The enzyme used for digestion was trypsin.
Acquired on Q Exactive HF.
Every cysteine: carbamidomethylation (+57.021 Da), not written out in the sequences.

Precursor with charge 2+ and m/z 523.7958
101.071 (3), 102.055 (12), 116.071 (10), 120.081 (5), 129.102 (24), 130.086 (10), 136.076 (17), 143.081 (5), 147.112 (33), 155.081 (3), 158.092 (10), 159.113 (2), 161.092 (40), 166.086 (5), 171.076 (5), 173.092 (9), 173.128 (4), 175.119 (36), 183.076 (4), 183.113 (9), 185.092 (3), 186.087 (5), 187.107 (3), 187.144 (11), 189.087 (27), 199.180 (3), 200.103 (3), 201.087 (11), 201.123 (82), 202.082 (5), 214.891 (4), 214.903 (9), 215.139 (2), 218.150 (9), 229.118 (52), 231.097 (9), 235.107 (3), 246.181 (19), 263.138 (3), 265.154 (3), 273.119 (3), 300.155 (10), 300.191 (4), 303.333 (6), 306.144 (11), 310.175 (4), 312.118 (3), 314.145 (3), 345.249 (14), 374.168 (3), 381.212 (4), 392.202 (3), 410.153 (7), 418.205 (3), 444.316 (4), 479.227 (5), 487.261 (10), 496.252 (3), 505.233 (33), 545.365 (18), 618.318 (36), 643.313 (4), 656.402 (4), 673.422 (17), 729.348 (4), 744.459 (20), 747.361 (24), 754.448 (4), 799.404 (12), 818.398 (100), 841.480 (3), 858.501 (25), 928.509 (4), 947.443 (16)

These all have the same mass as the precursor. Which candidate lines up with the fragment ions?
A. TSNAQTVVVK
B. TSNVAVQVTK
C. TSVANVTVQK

A
Matched b and y ions by option: 10 for A, 4 for B and 3 for C.

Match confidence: 99%
Annotation:
161.092 a2
147.112 y1
189.087 b2
858.501 y8
129.102 y1-H2O
744.459 y7
246.181 y2
545.365 y5
673.422 y6
345.249 y3
130.086 y1-NH3
171.076 b2-H2O
928.509 y9-NH3
444.316 y4
656.402 y6-NH3
300.191 internal-TVV
101.071 immonium Q
273.119 internal-SNA
841.480 y8-NH3
374.168 b4
314.145 internal-NAQ
Apparently also in the isolation window: VEAELSNER (2+), giving y1 175.119, b2 229.118, b3 300.155, y3 418.205, y4 505.233, y5 618.318, y6 747.361, y7 818.398, y8 947.443